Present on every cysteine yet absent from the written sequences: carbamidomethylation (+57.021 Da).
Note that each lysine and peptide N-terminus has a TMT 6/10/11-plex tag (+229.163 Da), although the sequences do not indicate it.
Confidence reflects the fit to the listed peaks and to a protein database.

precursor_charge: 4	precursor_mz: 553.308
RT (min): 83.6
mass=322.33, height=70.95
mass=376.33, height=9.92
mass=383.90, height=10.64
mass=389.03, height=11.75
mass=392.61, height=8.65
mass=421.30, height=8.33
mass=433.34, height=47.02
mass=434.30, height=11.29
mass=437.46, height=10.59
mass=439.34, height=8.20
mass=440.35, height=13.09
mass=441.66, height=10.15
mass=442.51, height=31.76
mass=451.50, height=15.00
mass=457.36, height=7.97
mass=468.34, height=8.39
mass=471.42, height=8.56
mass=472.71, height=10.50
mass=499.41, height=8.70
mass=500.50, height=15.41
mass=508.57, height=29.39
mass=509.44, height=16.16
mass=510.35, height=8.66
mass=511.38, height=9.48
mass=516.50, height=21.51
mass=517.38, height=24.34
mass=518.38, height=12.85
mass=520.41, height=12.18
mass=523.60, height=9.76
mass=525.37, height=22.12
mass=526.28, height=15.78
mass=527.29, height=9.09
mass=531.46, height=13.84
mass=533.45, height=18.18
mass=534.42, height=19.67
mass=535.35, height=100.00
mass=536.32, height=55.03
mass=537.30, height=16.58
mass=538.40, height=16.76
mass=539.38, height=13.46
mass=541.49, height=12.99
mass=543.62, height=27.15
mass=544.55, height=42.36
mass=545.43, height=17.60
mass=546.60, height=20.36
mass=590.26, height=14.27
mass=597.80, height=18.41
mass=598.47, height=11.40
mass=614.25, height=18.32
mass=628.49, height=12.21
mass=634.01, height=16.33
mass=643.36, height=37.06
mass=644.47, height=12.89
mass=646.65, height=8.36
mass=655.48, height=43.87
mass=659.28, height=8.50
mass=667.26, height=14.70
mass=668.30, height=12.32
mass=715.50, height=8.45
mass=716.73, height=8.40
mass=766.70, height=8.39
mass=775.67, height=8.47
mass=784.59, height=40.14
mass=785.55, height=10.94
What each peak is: 376.33: y1 +K, 433.34: y2 +G, 643.36: y4 +PI, 322.33: y4++, 516.50: y8++, 655.48: y10++ +DY, 628.49: b3 +LWV, 715.50: b4 +S, 634.01: b9++, 784.59: b12++ +SDV, 434.30: y2 iso1, 644.47: y4 iso1
Top candidate: LWVSSVDYSSDVPIGK (99%)
Modified residues: only the fixed ones | Calculated monoisotopic mass: 2209.2036 Da | Matched intensity: 28% | Backbone bonds with an ion: 8 of 15 | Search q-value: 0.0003 | Source protein: Isoleucine--tRNA ligase (ileS, Q5N1G1) | Protein's organism: Synechococcus sp.

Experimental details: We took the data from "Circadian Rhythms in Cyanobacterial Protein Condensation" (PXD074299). The sample derives from Synechococcus elongatus PCC 7942 = FACHB-805. Experimental condition: strain: PCC 7942; time: dawn; extract: insoluble pellet fraction. Digested with trypsin. Spectra were acquired by CID fragmentation; the instrument was Orbitrap Fusion Lumos. Fragment tolerance: 0.5 m/z.